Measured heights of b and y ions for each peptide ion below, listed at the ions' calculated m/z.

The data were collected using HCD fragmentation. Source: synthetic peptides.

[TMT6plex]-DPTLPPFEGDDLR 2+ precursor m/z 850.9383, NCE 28
175.119|100 y1
288.203|959 y2
345.197|999 b1
403.230|190 y3
442.250|20 b2
523.251|60 y9(2+)
543.298|130 b3
575.278|160 y5
656.382|829 b4
678.843|40 y12(2+)
704.321|10 y6
753.434|40 b5
850.487|989 b6
948.442|60 y8
997.556|30 b7
1045.495|579 y9
1126.598|70 b8
1158.579|40 y10
1298.647|80 b10
1356.679|599 y12
1413.674|310 b11
1526.758|30 b12

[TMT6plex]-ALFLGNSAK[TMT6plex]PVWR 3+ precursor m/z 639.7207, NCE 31
175.119|500 y1
301.207|166 b1
414.291|166 b2
557.319|333 y4
561.360|166 b3
680.921|999 b9(2+)
752.435|333 y11(2+)
778.982|333 b11(2+)
808.977|333 y12(2+)
845.508|166 b6
872.022|333 b12(2+)

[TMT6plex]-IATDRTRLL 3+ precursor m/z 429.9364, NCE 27
329.722|999 y5(2+)
414.291|200 b2
630.366|200 b4

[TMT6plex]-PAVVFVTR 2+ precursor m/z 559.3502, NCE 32
175.119|809 y1
276.167|70 y2
375.235|70 y3
398.260|230 b2
497.328|490 b3
522.303|110 y4
596.397|929 b4
621.372|180 y5
720.440|160 y6
743.465|999 b5
791.477|230 y7
842.534|440 b6
943.581|340 b7

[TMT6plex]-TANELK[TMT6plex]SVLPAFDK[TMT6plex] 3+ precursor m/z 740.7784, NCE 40
331.218|160 b1
376.276|809 y1
402.255|110 b2
403.734|30 y5(2+)
491.303|190 y2
516.298|110 b3
558.345|310 b6(2+)
601.861|689 b7(2+)
638.371|250 y3
645.341|300 b4
651.395|539 b8(2+)
707.937|380 b9(2+)
709.408|180 y4
731.955|40 y9(2+)
756.464|20 b10(2+)
758.425|170 b5
788.497|60 y10(2+)
791.982|50 b11(2+)
806.461|999 y5
853.019|10 y11(2+)
865.516|10 b12(2+)
910.040|20 y12(2+)
919.545|240 y6
923.030|60 b13(2+)
945.559|50 y13(2+)
1018.613|70 y7
1105.646|130 y8
1115.682|90 b6
1202.714|80 b7
1301.783|70 b8
1414.867|60 b9
1462.903|10 y9

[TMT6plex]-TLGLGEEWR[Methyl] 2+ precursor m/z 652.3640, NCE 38
189.135|490 y1
331.218|410 b1
375.214|999 y2
444.302|230 b2
501.323|270 b3
504.257|180 y3
614.407|240 b4
633.299|20 y4
671.429|200 b5
690.321|110 y5
800.472|420 b6
803.405|80 y6
860.426|280 y7
929.514|669 b7
973.510|220 y8
1115.593|90 b8

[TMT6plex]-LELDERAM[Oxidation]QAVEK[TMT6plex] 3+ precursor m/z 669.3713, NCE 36
343.254|139 b1
376.276|197 y1
472.297|174 b2
493.279|81 b6(2+)
505.318|232 y2
528.798|12 b7(2+)
585.381|81 b3
589.332|35 y8(2+)
604.387|186 y3
653.853|407 y9(2+)
675.424|197 y4
700.408|999 b4
701.864|12 b10(2+)
711.366|12 y10(2+)
751.398|12 b11(2+)
767.908|35 y11(2+)
803.482|81 y5
815.919|23 b12(2+)
829.450|93 b5
832.430|35 y12(2+)
950.518|12 y6
1021.555|12 y7

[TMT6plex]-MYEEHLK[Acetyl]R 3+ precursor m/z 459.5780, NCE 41
175.119|819 y1
298.187|210 y4(2+)
345.224|639 y2
361.211|989 b1
458.309|999 y3
524.274|509 b2
595.367|300 y4
653.317|410 b3
724.410|70 y5
782.359|170 b4
853.453|20 y6
1016.516|20 y7

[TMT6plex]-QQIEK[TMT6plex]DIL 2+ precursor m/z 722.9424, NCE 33
358.229|190 b1
359.239|20 y4(2+)
486.287|110 b2
543.340|70 b5(2+)
599.371|60 b3
600.853|999 b6(2+)
657.395|260 b7(2+)
717.471|70 y4
728.414|70 b4
846.513|50 y5
959.597|30 y6
1087.656|40 y7